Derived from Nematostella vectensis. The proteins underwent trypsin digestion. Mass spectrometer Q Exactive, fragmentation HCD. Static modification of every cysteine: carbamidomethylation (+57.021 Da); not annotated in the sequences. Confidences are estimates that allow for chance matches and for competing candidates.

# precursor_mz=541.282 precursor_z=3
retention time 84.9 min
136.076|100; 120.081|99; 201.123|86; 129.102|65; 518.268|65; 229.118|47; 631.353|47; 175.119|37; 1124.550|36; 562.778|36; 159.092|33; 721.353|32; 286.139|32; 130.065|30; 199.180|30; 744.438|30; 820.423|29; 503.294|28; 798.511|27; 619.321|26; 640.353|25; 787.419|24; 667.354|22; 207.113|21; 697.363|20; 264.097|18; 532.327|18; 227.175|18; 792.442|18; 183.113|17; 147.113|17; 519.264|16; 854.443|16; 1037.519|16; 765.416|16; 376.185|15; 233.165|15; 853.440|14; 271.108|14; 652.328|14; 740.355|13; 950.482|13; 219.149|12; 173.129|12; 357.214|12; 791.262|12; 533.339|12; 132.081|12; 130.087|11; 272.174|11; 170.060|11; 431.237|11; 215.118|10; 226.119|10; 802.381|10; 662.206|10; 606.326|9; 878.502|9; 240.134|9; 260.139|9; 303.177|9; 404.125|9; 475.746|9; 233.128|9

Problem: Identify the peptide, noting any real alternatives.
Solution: VEGVISSYFHSIQR
Chance of being right: 0.99

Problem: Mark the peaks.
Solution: 120.081 = imm(F); 136.076 = imm(Y); 175.119 = y1; 201.123 = a2; 229.118 = b2; 286.139 = b3; 303.177 = y2; 357.214 = int. GVIS; 475.746 = y7++; 503.294 = y4; 519.264 = y8++; 562.778 = y9++; 619.321 = y10++; 640.353 = y5; 697.363 = y12++; 787.419 = y6; 950.482 = y7; 1037.519 = y8; 1124.550 = y9
Probable second peptide in the scan: WTPDDKLLYINDK [z=3] - 147.113 = y1; 376.185 = y3; 652.328 = y5; 765.416 = y6; 878.502 = y7